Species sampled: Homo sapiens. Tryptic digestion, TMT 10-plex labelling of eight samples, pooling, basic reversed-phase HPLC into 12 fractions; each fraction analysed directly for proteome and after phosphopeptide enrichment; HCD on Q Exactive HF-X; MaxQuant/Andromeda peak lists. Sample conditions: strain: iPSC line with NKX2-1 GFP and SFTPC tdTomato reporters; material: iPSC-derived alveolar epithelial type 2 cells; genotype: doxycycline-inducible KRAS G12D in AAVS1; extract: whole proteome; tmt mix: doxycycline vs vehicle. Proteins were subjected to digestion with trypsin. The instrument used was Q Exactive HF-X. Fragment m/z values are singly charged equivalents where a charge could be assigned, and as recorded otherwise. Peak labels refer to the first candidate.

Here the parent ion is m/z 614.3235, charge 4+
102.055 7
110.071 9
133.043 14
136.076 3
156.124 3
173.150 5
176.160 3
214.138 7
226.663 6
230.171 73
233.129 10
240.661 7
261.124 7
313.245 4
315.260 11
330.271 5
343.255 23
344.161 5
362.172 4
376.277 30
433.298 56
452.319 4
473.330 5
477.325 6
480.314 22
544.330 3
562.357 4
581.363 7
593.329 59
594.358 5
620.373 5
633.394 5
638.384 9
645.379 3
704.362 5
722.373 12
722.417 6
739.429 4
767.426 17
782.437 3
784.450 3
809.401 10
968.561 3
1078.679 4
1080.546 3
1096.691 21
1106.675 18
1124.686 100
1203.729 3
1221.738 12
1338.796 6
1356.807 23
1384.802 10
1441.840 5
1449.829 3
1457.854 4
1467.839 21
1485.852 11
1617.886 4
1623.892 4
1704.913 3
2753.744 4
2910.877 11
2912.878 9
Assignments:
m/z 376.277: y1 +K[+229.1629]
m/z 433.298: y2 +G
m/z 593.329: y3 +C[+57.0215]
m/z 722.373: y4 +E
m/z 809.401: y5 +S
m/z 343.255: b1 +[+229.1629]-I
m/z 480.314: b2 +H
m/z 240.661: b2(2+)
m/z 581.363: b3 +T
m/z 638.384: b4 +G
m/z 767.426: b5 +E
m/z 1124.686: b6 +K[+229.1629]
m/z 1221.738: b7 +P
m/z 1384.802: b8 +Y
m/z 1485.852: b9 +T
m/z 704.362: y4-18
m/z 620.373: b4-18
m/z 1106.675: b6-18
m/z 1203.729: b7-18
m/z 1467.839: b9-18
m/z 315.260: a1
m/z 452.319: a2
m/z 739.429: a5
m/z 1096.691: a6
m/z 1356.807: a8
m/z 1457.854: a9
m/z 233.129: int(PY-28)
m/z 261.124: int(PY)
m/z 344.161: int(PYT-18)
m/z 362.172: int(PYT)
m/z 544.330: int(GEK[+229.1629])
m/z 645.379: int(TGEK[+229.1629])
m/z 102.055: immonium E
m/z 110.071: immonium H
m/z 133.043: immonium C(cam)
m/z 136.076: immonium Y
m/z 230.171: tag ion
Leading candidate: [+229.1629]-IHTGEK[+229.1629]PYTC[+57.0215]SEC[+57.0215]GK[+229.1629]
ID confidence: 0.50
Not ruled out: [+229.1629]-LHTGEK[+229.1629]PYTC[+57.0215]SEC[+57.0215]GK[+229.1629] (confidence 0.50)
The I/L forms fit the peaks equally well.